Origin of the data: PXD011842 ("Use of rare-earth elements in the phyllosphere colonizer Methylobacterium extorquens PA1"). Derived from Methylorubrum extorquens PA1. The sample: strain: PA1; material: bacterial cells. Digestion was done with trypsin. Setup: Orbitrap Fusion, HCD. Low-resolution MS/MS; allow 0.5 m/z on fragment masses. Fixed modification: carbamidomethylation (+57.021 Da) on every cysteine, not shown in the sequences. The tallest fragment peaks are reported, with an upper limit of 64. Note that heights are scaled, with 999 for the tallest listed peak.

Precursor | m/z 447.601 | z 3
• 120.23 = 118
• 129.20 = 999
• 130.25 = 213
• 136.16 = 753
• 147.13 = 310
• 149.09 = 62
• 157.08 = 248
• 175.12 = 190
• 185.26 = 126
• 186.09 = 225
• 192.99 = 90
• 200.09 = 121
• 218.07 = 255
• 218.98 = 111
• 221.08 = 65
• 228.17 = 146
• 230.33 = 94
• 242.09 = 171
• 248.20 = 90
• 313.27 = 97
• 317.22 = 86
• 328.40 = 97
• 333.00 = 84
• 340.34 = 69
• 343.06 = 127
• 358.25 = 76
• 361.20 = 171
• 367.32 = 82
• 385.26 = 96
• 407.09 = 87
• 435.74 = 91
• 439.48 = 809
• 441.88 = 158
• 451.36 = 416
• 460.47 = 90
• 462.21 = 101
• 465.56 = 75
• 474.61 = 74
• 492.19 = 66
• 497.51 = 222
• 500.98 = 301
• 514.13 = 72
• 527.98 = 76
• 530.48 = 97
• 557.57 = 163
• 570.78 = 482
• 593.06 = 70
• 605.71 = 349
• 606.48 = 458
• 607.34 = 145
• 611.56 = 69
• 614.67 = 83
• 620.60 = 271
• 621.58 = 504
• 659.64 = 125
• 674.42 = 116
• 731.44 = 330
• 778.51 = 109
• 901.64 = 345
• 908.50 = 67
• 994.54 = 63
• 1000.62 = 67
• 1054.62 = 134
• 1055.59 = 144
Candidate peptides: {"VGALVGGKDAAALAK": "99%"}
Explained intensity: 35% | Cleavages seen: 7 of 14 | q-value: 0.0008 | Residues the ladder does not order: G6-L13
Interpreted peaks: 147.13 y_1 +K, 218.07 y_2 +A, 901.64 y_10, 451.36 y_10²⁺, 1000.62 y_11 +V, 500.98 y_11²⁺, 557.57 y_12²⁺ +L, 593.06 y_13²⁺ +A, 621.58 y_14²⁺ +G, 157.08 b_2 +VG, 228.17 b_3 +A, 129.20 a_2 or y_1-H2O, 200.09 a_3 or y_2-H2O, 313.27 y_3-H2O or a_4, 385.26 y_4-NH3 or y_8-H2O²⁺, 441.88 precursor-H2O³⁺